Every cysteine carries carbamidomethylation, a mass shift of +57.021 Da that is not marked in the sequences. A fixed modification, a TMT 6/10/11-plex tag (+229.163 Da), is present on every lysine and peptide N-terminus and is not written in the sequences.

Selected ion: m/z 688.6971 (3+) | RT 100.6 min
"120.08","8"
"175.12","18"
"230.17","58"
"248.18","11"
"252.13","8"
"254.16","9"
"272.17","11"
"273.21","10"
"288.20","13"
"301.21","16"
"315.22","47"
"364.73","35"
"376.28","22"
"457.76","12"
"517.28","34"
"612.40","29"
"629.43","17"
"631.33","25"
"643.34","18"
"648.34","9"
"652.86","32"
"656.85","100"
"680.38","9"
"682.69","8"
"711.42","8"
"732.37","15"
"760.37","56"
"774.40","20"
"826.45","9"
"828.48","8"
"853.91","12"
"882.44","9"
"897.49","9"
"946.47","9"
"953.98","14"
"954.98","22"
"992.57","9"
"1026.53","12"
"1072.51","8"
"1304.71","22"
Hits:
1) ATDNEPSQFSEPRK, probability 0.99
Modified residues: only the fixed ones
Molecular formula: C83[13C]8H144N22[15N]2O30
Precursor mass error: +0.3 ppm
Matched intensity: 58%
Protein match: EMILIN-2 (EMILIN2, Q9BXX0)
Location: 143-156
Protein's organism: Homo sapiens
Observed mass: 2063.069 Da
Order not shown by the fragments: T2-D3, P6-Q8, F9-E11, P12-R13
Labelled peaks:
376.28,y1
629.43,y3
315.22,y3++
992.57,y6
1304.71,y9
652.86,y9++
774.40,y11++
882.44,y13++
301.21,b1
517.28,b3
631.33,b4
760.37,b5
1072.51,b8
612.40,y3-NH3
828.48,y5-NH3
273.21,a1
732.37,a5
682.69,parent-H2O+++
254.16,int. PR
120.08,imm F
230.17,cleaved tag

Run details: The sample material stems from Homo sapiens. Recorded for this sample: material: lung tissue; clinical group: never-smoker lung adenocarcinoma without EGFR or ALK alteration; extract: tryptic peptides, high-pH reversed-phase fraction, global proteome; fraction: 23. The protease here was trypsin. Run on Q Exactive, fragmented with HCD.